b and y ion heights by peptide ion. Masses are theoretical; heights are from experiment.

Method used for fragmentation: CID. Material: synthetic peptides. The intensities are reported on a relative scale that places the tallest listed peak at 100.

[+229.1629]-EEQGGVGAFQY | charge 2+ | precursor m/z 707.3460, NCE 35
| 310.140 | 18 | <y(2)>,
| 359.213 | 12 | <b(1)>,
| 457.208 | 25 | <y(3)>,
| 488.255 | 4 | <b(2)>,
| 528.245 | 5 | <y(4)>,
| 585.267 | 40 | <y(5)>,
| 616.314 | 100 | <b(3)>,
| 673.335 | 6 | <b(4)>,
| 684.335 | 17 | <y(6)>,
| 730.357 | 9 | <b(5)>,
| 741.357 | 5 | <y(7)>,
| 798.378 | 8 | <y(8)>,
| 829.425 | 78 | <b(6)>,
| 886.447 | 14 | <b(7)>,
| 926.437 | 3 | <y(9)>,
| 957.484 | 92 | <b(8)>,
| 1055.479 | 10 | <y(10)>,
| 1104.552 | 49 | <b(9)>,
| 1232.611 | 2 | <b(10)>

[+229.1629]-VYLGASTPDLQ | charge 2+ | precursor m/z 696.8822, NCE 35
| 260.160 | 4 | <y(2)>,
| 329.239 | 2 | <b(1)>,
| 472.240 | 87 | <y(4)>,
| 492.302 | 3 | <b(2)>,
| 573.288 | 13 | <y(5)>,
| 605.386 | 14 | <b(3)>,
| 660.320 | 11 | <y(6)>,
| 662.407 | 5 | <b(4)>,
| 731.357 | 1 | <y(7)>,
| 733.445 | 22 | <b(5)>,
| 788.378 | 6 | <y(8)>,
| 820.477 | 16 | <b(6)>,
| 901.463 | 3 | <y(9)>,
| 921.524 | 100 | <b(7)>,
| 1064.526 | 2 | <y(10)>,
| 1133.604 | 7 | <b(9)>,
| 1246.688 | 22 | <b(10)>

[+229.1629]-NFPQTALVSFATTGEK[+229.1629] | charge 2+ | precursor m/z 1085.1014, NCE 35
| 344.213 | 23 | <b(1)>,
| 376.276 | 23 | <y(1)>,
| 491.282 | 65 | <b(2)>,
| 505.318 | 7 | <y(2)>,
| 562.340 | 29 | <y(3)>,
| 588.334 | 3 | <b(3)>,
| 641.366 | 1 | <y(10)(2+)>,
| 663.387 | 28 | <y(4)>,
| 716.393 | 19 | <b(4)>,
| 764.435 | 41 | <y(5)>,
| 791.438 | 1 | <y(13)(2+)>,
| 817.441 | 28 | <b(5)>,
| 835.472 | 53 | <y(6)>,
| 839.964 | 4 | <y(14)(2+)>,
| 888.478 | 57 | <b(6)>,
| 913.498 | 4 | <y(15)(2+)>,
| 982.541 | 36 | <y(7)>,
| 1001.562 | 81 | <b(7)>,
| 1069.573 | 100 | <y(8)>,
| 1100.630 | 56 | <b(8)>,
| 1168.641 | 59 | <y(9)>,
| 1187.662 | 21 | <b(9)>,
| 1281.725 | 45 | <y(10)>,
| 1334.731 | 9 | <b(10)>,
| 1352.762 | 32 | <y(11)>,
| 1405.768 | 22 | <b(11)>,
| 1453.810 | 24 | <y(12)>,
| 1506.815 | 11 | <b(12)>,
| 1581.869 | 6 | <y(13)>,
| 1607.863 | 3 | <b(13)>,
| 1664.885 | 2 | <b(14)>,
| 1678.921 | 91 | <y(14)>,
| 1793.927 | 13 | <b(15)>,
| 1825.990 | 12 | <y(15)>

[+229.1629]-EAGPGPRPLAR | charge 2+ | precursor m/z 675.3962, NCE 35
| 246.156 | 1 | <y(2)>,
| 359.213 | 17 | <b(1)>,
| 430.250 | 10 | <b(2)>,
| 432.264 | 2 | <y(8)(2+)>,
| 447.753 | 11 | <b(7)(2+)>,
| 456.293 | 20 | <y(4)>,
| 460.775 | 3 | <y(9)(2+)>,
| 487.271 | 31 | <b(3)>,
| 496.280 | 100 | <b(8)(2+)>,
| 552.822 | 8 | <b(9)(2+)>,
| 584.324 | 2 | <b(4)>,
| 588.340 | 24 | <b(10)(2+)>,
| 612.394 | 1 | <y(5)>,
| 641.346 | 10 | <b(5)>,
| 709.447 | 3 | <y(6)>,
| 738.398 | 1 | <b(6)>,
| 863.521 | 4 | <y(8)>,
| 894.500 | 17 | <b(7)>,
| 920.542 | 6 | <y(9)>,
| 991.552 | 11 | <b(8)>,
| 1104.636 | 2 | <b(9)>,
| 1175.673 | 25 | <b(10)>

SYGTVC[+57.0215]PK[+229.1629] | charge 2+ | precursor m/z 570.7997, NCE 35
| 251.103 | 3 | <b(2)>,
| 308.124 | 2 | <b(3)>,
| 366.717 | 2 | <y(4)(2+)>,
| 376.276 | 7 | <y(1)>,
| 409.172 | 8 | <b(4)>,
| 417.241 | 2 | <y(5)(2+)>,
| 445.752 | 18 | <y(6)(2+)>,
| 473.328 | 86 | <y(2)>,
| 508.240 | 21 | <b(5)>,
| 527.284 | 2 | <y(7)(2+)>,
| 633.359 | 100 | <y(3)>,
| 668.271 | 12 | <b(6)>,
| 732.428 | 18 | <y(4)>,
| 833.475 | 1 | <y(5)>,
| 890.497 | 4 | <y(6)>

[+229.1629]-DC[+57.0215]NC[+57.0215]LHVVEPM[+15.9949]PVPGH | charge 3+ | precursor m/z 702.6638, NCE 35
| 310.151 | 23 | <y(3)>,
| 345.197 | 2 | <b(1)>,
| 506.272 | 3 | <y(5)>,
| 515.226 | 25 | <b(6)(2+)>,
| 564.760 | 13 | <b(7)(2+)>,
| 607.803 | 2 | <y(11)(2+)>,
| 614.294 | 14 | <b(8)(2+)>,
| 653.308 | 1 | <y(6)>,
| 664.345 | 4 | <y(12)(2+)>,
| 678.816 | 29 | <b(9)(2+)>,
| 727.342 | 3 | <b(10)(2+)>,
| 750.360 | 10 | <y(7)>,
| 779.301 | 2 | <b(4)>,
| 800.860 | 26 | <b(11)(2+)>,
| 849.386 | 3 | <b(12)(2+)>,
| 879.403 | 2 | <y(8)>,
| 881.397 | 2 | <y(15)(2+)>,
| 892.385 | 8 | <b(5)>,
| 898.920 | 100 | <b(13)(2+)>,
| 975.957 | 6 | <b(15)(2+)>,
| 978.471 | 9 | <y(9)>,
| 1029.444 | 3 | <b(6)>,
| 1077.540 | 3 | <y(10)>,
| 1128.513 | 3 | <b(7)>,
| 1227.581 | 5 | <b(8)>,
| 1356.624 | 11 | <b(9)>

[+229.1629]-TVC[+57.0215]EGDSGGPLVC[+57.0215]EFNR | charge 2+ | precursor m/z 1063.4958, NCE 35
| 331.218 | 5 | <b(1)>,
| 430.286 | 8 | <b(2)>,
| 436.230 | 5 | <y(3)>,
| 565.273 | 3 | <y(4)>,
| 590.317 | 8 | <b(3)>,
| 719.360 | 16 | <b(4)>,
| 725.304 | 18 | <y(5)>,
| 776.381 | 6 | <b(5)>,
| 824.372 | 9 | <y(6)>,
| 891.408 | 93 | <b(6)>,
| 937.456 | 1 | <y(7)>,
| 978.440 | 8 | <b(7)>,
| 1034.509 | 10 | <y(8)>,
| 1035.461 | 11 | <b(8)>,
| 1091.530 | 8 | <y(9)>,
| 1092.483 | 16 | <b(9)>,
| 1148.552 | 12 | <y(10)>,
| 1189.536 | 2 | <b(10)>,
| 1235.584 | 100 | <y(11)>,
| 1302.620 | 14 | <b(11)>,
| 1350.611 | 4 | <y(12)>,
| 1401.688 | 18 | <b(12)>,
| 1407.632 | 21 | <y(13)>,
| 1536.675 | 6 | <y(14)>,
| 1561.719 | 3 | <b(13)>,
| 1690.761 | 5 | <b(14)>,
| 1696.705 | 10 | <y(15)>,
| 1795.774 | 7 | <y(16)>,
| 1951.873 | 4 | <b(16)>

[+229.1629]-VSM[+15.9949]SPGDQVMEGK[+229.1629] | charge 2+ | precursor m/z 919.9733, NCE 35
| 329.239 | 33 | <b(1)>,
| 376.276 | 8 | <y(1)>,
| 416.271 | 44 | <b(2)>,
| 433.297 | 66 | <y(2)>,
| 518.271 | 2 | <y(7)(2+)>,
| 562.340 | 30 | <y(3)>,
| 563.306 | 44 | <b(3)>,
| 595.308 | 5 | <y(9)(2+)>,
| 650.338 | 41 | <b(4)>,
| 693.380 | 56 | <y(4)>,
| 712.342 | 11 | <y(11)(2+)>,
| 747.391 | 8 | <b(5)>,
| 755.858 | 3 | <y(12)(2+)>,
| 792.449 | 15 | <y(5)>,
| 804.412 | 10 | <b(6)>,
| 920.507 | 2 | <y(6)>,
| 1035.534 | 16 | <y(7)>,
| 1047.498 | 21 | <b(8)>,
| 1092.556 | 18 | <y(8)>,
| 1146.566 | 10 | <b(9)>,
| 1189.608 | 100 | <y(9)>,
| 1276.641 | 48 | <y(10)>,
| 1277.607 | 31 | <b(10)>,
| 1406.649 | 20 | <b(11)>,
| 1423.676 | 59 | <y(11)>,
| 1463.671 | 8 | <b(12)>,
| 1510.708 | 23 | <y(12)>